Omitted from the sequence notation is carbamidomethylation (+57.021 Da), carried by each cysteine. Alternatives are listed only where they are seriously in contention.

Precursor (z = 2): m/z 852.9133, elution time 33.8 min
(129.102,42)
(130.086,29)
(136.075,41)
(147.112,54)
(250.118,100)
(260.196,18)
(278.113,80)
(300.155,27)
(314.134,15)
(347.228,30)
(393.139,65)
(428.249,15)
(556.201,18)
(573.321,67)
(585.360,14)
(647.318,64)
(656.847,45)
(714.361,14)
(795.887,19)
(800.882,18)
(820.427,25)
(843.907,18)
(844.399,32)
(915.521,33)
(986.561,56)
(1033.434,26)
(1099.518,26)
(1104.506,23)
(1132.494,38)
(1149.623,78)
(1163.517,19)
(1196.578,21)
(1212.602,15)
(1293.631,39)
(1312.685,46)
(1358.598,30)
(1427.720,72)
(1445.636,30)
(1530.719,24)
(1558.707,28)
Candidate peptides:
#1 NYDYYASRVPESIK	firm
Elemental formula: C77H113N19O25; Calculated monoisotopic mass: 1703.8155 Da; Error: -2.0 ppm; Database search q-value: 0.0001; Organism: Homo sapiens; Neutral mass: 1703.812 Da; Order not fixed by the main ion series: S7-R8, P10-E11
Peak annotations:
m/z 147.112: y1
m/z 260.196: y2
m/z 347.228: y3
m/z 573.321: y5
m/z 915.521: y8
m/z 986.561: y9
m/z 1149.623: y10
m/z 1312.685: y11
m/z 656.847: y11^2
m/z 1427.720: y12
m/z 714.361: y12^2
m/z 795.887: y13^2
m/z 278.113: b2
m/z 393.139: b3
m/z 556.201: b4
m/z 1033.434: b8
m/z 1132.494: b9
m/z 1358.598: b11
m/z 1445.636: b12
m/z 1558.707: b13
m/z 129.102: y1-H2O
m/z 130.086: y1-NH3
m/z 250.118: a2
m/z 1104.506: a9
m/z 1530.719: a13
m/z 843.907: p-H2O^2
m/z 844.399: p-NH3^2
m/z 314.134: int(PES)
m/z 136.075: Y immonium
Probable co-eluting peptide: IADLPPANPDHIGGYR, charge 2, m/z 853.44; its peaks: b3 300.155, y10 1099.518, y11 1196.578, y12 1293.631

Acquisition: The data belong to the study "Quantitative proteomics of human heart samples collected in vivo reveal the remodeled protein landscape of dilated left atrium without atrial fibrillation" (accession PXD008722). Sample source (organism): Homo sapiens. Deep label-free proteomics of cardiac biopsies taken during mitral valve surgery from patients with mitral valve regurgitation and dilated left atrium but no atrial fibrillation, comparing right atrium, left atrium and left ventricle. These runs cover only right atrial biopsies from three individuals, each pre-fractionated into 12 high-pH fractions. The sample: material: right atrium biopsy; clinical group: mitral valve regurgitation; fraction: 12. Protease for the digest: trypsin. Run on Q Exactive, fragmented with HCD.